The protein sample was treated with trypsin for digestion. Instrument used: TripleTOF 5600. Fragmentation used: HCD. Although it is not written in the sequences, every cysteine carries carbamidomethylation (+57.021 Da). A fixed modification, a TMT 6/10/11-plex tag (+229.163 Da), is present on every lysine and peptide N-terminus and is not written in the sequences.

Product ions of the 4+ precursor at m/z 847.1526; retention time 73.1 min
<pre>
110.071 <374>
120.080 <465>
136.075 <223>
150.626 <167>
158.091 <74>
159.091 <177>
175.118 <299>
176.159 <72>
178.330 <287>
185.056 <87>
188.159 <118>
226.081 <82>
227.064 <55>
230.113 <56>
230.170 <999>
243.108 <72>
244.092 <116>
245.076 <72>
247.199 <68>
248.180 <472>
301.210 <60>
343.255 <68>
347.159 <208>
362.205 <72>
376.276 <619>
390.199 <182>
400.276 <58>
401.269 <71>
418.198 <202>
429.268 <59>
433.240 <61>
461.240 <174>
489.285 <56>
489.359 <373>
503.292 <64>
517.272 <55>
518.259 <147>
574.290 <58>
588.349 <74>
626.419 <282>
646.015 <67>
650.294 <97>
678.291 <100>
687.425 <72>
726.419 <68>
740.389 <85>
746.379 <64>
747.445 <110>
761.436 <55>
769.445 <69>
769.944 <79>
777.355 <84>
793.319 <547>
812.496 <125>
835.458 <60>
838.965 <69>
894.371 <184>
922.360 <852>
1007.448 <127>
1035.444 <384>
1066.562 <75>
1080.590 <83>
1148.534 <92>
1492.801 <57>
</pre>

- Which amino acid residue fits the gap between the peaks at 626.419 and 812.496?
  Gap: 186.077 | Match: tryptophan (W) | Residue mass: 186.079

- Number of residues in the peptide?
  Residue count: 24.

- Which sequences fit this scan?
  CAGCDELIFSNEYTQAENQNWHLK
Estimated probability: 99%
Other contenders: none

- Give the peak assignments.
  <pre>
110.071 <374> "H immonium"
120.080 <465> "F immonium"
136.075 <223> "Y immonium"
150.626 <167> "unknown"
158.091 <74> "unknown"
159.091 <177> "W immonium"
175.118 <299> "unknown"
176.159 <72> "unknown"
178.330 <287> "unknown"
185.056 <87> "unknown"
188.159 <118> "unknown"
226.081 <82> "NE-H2O internal"
227.064 <55> "unknown"
230.113 <56> "TQ internal"
230.170 <999> "tag ion"
243.108 <72> "NQ internal"
244.092 <116> "NE internal"
245.076 <72> "DE internal"
247.199 <68> "unknown"
248.180 <472> "unknown"
301.210 <60> "unknown"
343.255 <68> "unknown"
347.159 <208> "unknown"
362.205 <72> "a1"
376.276 <619> "y1"
390.199 <182> "b1"
400.276 <58> "unknown"
401.269 <71> "unknown"
418.198 <202> "unknown"
429.268 <59> "unknown"
433.240 <61> "unknown"
461.240 <174> "b2"
489.285 <56> "unknown"
489.359 <373> "y2"
503.292 <64> "unknown"
517.272 <55> "unknown"
518.259 <147> "b3"
574.290 <58> "unknown"
588.349 <74> "unknown"
626.419 <282> "y3"
646.015 <67> "unknown"
650.294 <97> "a4"
678.291 <100> "b4"
687.425 <72> "unknown"
726.419 <68> "unknown"
740.389 <85> "unknown"
746.379 <64> "unknown"
747.445 <110> "unknown"
761.436 <55> "unknown"
769.445 <69> "unknown"
769.944 <79> "unknown"
777.355 <84> "unknown"
793.319 <547> "b5"
812.496 <125> "y4"
835.458 <60> "unknown"
838.965 <69> "unknown"
894.371 <184> "a6"
922.360 <852> "b6"
1007.448 <127> "a7"
1035.444 <384> "b7"
1066.562 <75> "unknown"
1080.590 <83> "unknown"
1148.534 <92> "b8"
1492.801 <57> "unknown"
</pre>

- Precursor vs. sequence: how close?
  Theoretical m/z 847.1550; mass error -2.8 ppm.

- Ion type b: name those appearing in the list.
  b1, b2, b3, b4, b5, b6, b7 and b8.

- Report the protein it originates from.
  Testin (TES, Q9UGI8), residues 301 to 324.

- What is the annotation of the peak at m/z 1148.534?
  m/z 1148.534, ion b8, the first 8 residues (CAGCDELI), charge 1+.